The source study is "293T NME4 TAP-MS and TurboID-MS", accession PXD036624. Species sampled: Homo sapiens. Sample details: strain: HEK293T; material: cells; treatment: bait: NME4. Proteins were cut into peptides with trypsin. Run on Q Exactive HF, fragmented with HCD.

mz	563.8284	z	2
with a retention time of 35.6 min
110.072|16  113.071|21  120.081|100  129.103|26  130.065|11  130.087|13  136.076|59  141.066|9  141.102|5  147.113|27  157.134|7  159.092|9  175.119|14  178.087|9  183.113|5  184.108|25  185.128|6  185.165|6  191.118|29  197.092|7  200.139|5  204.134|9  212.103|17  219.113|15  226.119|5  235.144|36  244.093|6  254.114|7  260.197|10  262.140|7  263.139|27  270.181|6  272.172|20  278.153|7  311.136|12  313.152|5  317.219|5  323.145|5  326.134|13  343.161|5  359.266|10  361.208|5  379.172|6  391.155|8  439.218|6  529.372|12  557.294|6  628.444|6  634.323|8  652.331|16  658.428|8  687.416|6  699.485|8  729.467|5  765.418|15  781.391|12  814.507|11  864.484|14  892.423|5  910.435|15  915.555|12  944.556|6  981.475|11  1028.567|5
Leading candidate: [Delta:H(2)C(2)]-NATDAVGIVLK
Match confidence: high, 85%
Mass error: +2.5 ppm
Explained intensity: 27%
Species: Homo sapiens
Observed mass: 1125.642 Da
Residues the ladder does not order: G7-I8
Fragment annotation:
a1: 113.07
y1-H2O: 129.10
y1-NH3: 130.09
b1: 141.07
y1: 147.11
a2: 184.11
b2: 212.10
y2: 260.20
internal-VGI: 270.18
b3: 313.15
internal-DAVG: 343.16
y3: 359.27
y5: 529.37
y6: 628.44
y7: 699.49
y8: 814.51
y9: 915.56